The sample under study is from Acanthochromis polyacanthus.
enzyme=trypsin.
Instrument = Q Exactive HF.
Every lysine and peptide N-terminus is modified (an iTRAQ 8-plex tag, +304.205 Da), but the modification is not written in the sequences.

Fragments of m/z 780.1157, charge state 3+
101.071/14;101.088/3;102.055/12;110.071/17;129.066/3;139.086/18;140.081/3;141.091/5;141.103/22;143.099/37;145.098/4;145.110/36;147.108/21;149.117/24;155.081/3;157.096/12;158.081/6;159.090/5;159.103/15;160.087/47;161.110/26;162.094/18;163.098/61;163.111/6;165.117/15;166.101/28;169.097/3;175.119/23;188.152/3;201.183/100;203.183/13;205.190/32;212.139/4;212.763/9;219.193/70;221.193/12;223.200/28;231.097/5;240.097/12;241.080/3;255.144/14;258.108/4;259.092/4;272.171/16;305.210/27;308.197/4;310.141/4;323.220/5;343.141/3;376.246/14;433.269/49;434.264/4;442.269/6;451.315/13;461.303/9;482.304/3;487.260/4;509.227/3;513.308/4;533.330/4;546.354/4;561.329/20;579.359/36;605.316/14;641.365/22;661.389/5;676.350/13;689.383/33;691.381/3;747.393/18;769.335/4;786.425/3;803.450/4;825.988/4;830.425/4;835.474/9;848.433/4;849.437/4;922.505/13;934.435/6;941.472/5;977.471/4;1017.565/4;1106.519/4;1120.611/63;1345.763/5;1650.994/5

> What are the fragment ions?
175.119 = y1+, 272.171 = y2+, 482.304 = y4+, 579.359 = y5+, 835.474 = y8+, 922.505 = y9+, 1120.611 = y11+, 433.269 = b1+, 561.329 = b2+, 689.383 = b3+, 255.144 = y2-NH3+, 533.330 = a2+, 661.389 = a3+, 308.197 = PPL internal, 101.071 = imm. Q, 305.210 = whole tag

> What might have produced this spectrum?
QQQPKPTSGAQPPLPR - 99%

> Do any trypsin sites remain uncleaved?
No.

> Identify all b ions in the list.
b1, b2 and b3.

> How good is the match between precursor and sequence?
Computed m/z 780.1199, giving -5.4 ppm error.

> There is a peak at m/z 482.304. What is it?
You are looking at y4+ at m/z 482.304, which corresponds to the last 4 residues (PLPR), charge 1+.